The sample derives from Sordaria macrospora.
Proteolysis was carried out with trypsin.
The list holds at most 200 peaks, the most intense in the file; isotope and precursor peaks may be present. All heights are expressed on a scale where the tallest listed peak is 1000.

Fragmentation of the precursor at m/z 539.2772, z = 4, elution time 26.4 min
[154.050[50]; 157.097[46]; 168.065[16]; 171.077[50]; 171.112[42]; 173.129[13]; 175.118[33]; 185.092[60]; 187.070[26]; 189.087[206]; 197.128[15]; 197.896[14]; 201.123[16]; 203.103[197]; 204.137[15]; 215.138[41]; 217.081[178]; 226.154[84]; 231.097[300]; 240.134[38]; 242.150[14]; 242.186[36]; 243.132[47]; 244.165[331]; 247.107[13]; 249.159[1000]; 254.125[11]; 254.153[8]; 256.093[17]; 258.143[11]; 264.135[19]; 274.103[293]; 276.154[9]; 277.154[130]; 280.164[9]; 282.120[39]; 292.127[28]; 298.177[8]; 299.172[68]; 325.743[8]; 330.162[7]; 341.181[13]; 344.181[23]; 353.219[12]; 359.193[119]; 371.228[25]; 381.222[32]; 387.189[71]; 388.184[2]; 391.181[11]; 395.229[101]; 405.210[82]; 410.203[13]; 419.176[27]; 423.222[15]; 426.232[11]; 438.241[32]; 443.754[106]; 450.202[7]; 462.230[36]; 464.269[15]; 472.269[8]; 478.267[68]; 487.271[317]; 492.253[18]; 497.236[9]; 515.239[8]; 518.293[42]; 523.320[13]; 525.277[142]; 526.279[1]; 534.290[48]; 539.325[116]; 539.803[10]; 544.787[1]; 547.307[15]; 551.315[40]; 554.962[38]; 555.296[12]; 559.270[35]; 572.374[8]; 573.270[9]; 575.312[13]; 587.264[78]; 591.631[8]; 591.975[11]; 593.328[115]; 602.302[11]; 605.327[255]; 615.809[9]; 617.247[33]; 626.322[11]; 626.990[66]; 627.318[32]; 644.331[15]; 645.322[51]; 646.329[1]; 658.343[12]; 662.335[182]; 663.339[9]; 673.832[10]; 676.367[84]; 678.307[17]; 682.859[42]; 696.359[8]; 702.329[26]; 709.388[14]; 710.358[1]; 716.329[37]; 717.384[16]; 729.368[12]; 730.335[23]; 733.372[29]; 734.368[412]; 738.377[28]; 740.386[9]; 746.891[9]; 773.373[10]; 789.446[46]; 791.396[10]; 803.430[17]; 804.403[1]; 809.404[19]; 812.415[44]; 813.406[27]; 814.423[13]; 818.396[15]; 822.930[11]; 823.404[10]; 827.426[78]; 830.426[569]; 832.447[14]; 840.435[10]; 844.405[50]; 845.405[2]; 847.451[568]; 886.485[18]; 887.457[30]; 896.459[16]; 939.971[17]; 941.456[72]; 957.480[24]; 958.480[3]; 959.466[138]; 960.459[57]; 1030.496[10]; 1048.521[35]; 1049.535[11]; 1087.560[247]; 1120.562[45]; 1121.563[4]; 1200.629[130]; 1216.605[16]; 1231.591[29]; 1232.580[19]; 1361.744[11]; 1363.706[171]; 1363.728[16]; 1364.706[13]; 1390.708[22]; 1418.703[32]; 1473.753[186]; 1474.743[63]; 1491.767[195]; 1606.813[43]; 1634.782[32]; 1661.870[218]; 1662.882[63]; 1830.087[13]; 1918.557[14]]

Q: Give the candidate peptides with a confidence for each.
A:
1. YISEGIQYLKEPAHSGHPK - 90%

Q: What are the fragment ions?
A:
  171.112 GI internal
  173.129 IS-CO internal
  187.070 EG internal
  189.087 SE-CO internal
  201.123 IS internal
  217.081 SE internal
  226.154 y2-H2O
  240.134 KE-H2O internal
  242.150 IQ internal
  242.186 LK internal
  244.165 y2
  249.159 a2
  256.093 SEG-H2O internal
  258.143 KE internal
  264.135 QY-CO internal
  274.103 SEG internal
  277.154 b2
  282.120 HSG internal
  292.127 QY internal
  299.172 GIQ internal
  330.162 ISE internal
  353.219 LKE-H2O internal
  371.228 LKE internal
  381.222 y3
  387.189 ISEG internal
  405.210 IQY internal
  419.176 HSGH internal
  426.232 KEPA internal
  438.241 y4
  462.230 GIQY internal
  518.293 IQYL internal
  525.277 y5
  526.279 y5 iso1
  534.290 YLKE internal
  587.264 PAHSGH internal
  644.331 y6-H2O
  645.322 b6-H2O
  646.329 b6-H2O iso1
  662.335 y6
  663.339 y6 iso1
  733.372 y7
  738.377 b13-NH3^2
  746.891 b13^2
  791.396 b7
  812.415 y8-H2O
  822.930 y15-NH3^2
  830.426 y8
  941.456 y9-H2O
  959.466 y9
  1087.560 y10
  1363.706 y12
  1364.706 y12 iso1
  1473.753 y13-H2O
  1474.743 y13-H2O iso1
  1491.767 y13
  1661.870 y15
  1662.882 y15 iso1

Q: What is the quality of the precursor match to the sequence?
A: Taking 539.2799 as the calculated m/z, the error equals -5.0 ppm.

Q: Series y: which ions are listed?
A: y2, y3, y4, y5, y6, y7, y8, y9, y10, y12, y13 and y15.

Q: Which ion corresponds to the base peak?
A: m/z 249.159 is due to a2, that is, the first 2 residues (YI), charge 1+, minus CO.